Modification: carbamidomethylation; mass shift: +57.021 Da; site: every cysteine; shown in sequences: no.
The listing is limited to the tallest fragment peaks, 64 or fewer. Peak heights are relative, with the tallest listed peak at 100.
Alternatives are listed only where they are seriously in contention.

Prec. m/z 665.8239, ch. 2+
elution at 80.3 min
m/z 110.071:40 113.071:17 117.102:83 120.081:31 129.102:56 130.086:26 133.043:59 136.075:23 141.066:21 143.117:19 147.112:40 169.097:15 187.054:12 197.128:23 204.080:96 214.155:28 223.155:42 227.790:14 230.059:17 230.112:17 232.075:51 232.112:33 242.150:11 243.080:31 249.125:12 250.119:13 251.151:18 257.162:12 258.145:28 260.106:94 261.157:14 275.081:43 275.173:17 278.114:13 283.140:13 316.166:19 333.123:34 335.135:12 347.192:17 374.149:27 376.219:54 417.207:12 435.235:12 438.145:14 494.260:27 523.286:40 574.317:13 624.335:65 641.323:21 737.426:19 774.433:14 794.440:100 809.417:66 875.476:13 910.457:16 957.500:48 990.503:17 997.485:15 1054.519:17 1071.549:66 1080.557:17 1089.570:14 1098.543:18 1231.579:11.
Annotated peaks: 120.081 is imm. F, 129.102 is y1-H2O, 130.086 is y1-NH3, 133.043 is imm. C(cam), 136.075 is imm. Y, 147.112 is y1, 232.112 is a2, 257.162 is y2-H2O, 258.145 is y2-NH3, 260.106 is b2, 275.173 is y2, 335.135 is int(NYG), 374.149 is b3, 376.219 is y3, 438.145 is int(CNY), 523.286 is y4, 624.335 is y5, 737.426 is y6, 794.440 is y7, 957.500 is y8, 1054.519 is y9-NH3, 1071.549 is y9, 1231.579 is y10
Best candidate: VCNYGLTFTQK
Est. probability: 99%
PTMs: only the fixed ones | Elemental formula: C59H91N15O18S | Monoisotopic mass: 1329.6387 Da | Explained intensity: 47% | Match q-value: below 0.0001 | Protein: Non-selective voltage-gated ion channel VDAC3 (Vdac3, Q60931) | Position in protein: 64-74 | Taxon: Mus musculus | Observed mass: 1329.633 Da | Order taken from the database: none
Probably co-isolated: CATSTPAFFAEK, charge 2, m/z 665.31; its peaks: 232.075 is b2, 333.123 is b3, 347.192 is y3, 494.260 is y4, 809.417 is y7, 1098.543 is y10

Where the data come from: Species of origin: Mus musculus. Cleaved with trypsin. The instrument in this experiment was Orbitrap Exploris 480; ions were fragmented by HCD.